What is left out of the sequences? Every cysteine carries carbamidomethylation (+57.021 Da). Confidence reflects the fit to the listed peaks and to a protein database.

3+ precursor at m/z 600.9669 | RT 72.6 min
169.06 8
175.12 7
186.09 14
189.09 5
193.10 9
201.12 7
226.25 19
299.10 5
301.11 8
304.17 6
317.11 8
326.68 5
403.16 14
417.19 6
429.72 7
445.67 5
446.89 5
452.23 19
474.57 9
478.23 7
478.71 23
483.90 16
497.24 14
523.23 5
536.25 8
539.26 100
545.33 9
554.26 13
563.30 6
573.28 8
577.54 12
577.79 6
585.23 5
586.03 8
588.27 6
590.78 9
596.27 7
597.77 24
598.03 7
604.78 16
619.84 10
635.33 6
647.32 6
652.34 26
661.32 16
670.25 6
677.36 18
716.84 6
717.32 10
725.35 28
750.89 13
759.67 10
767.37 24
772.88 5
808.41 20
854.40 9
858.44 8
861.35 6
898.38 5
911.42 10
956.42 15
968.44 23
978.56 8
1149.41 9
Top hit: ANDFDLM[Oxidation]YEQVKALK
Assignment confidence: fairly high
Modified residues: oxidation on M7
Error: +1.4 ppm
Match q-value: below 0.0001
From protein: Phosphoribulokinase, chloroplastic (At1g32060, P25697)
Location: 124-138
Organism: Arabidopsis thaliana
Stretches of unproven order: A1-N2, Y8-K15
Interpreted peaks:
- 978.56: y8
- 563.30: y9(2+)
- 619.84: y10(2+)
- 677.36: y11(2+)
- 750.89: y12(2+)
- 808.41: y13(2+)
- 186.09: b2
- 301.11: b3
- 169.06: b2-NH3

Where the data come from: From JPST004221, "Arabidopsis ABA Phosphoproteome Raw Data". Sample source (organism): Arabidopsis thaliana. The sample: strain: Col-0; genotype: wild type; material: shoot; treatment: abscisic acid (ABA); dose: 50 µM; time: 90 min; extract: phosphopeptide enrichment (HAMMOC). The peptides result from digestion with trypsin. The instrument in this experiment was Q Exactive; ions were fragmented by HCD.